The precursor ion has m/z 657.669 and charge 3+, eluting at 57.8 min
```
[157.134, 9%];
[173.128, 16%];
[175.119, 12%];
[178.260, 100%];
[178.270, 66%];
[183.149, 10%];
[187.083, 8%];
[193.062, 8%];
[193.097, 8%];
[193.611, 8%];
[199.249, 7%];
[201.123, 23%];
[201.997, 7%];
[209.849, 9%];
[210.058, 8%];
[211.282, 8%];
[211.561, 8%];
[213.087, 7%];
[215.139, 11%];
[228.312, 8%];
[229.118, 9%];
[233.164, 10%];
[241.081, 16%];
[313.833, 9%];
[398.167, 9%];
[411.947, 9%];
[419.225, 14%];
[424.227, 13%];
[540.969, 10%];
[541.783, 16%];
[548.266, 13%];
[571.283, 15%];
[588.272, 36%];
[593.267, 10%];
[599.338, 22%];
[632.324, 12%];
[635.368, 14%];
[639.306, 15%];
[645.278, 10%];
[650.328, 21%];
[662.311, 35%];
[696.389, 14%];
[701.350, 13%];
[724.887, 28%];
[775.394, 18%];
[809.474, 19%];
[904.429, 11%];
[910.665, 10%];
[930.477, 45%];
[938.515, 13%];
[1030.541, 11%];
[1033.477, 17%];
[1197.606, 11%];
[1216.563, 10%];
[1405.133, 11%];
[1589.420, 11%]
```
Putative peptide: DLKLEPLEEEINEGNTK (confidence 0.99)
Modifications: none
Calculated mass: 1969.9844 Da
Share of listed intensity explained: 24%
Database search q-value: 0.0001
Measured neutral mass: 1969.985 Da
Residues the ladder does not order: D1-L2, K3-E5, G14-K17
Fragment annotation: a(2) (201.123) | b(2) (229.118) | y(4) (419.225) | y(5) (548.266) | b(5) (599.338) | y(6)-NH3 (645.278) | y(6) (662.311) | b(6) (696.389) | y(7) (775.394) | b(7) (809.474) | y(8) (904.429) | b(8) (938.515) | y(9) (1033.477)

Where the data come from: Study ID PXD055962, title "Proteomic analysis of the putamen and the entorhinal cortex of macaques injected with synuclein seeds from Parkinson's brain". Conditions of this sample: organism: Papio (baboon). Protein cleavage by trypsin. Instrument used: Orbitrap Fusion Lumos. Fragmentation used: HCD.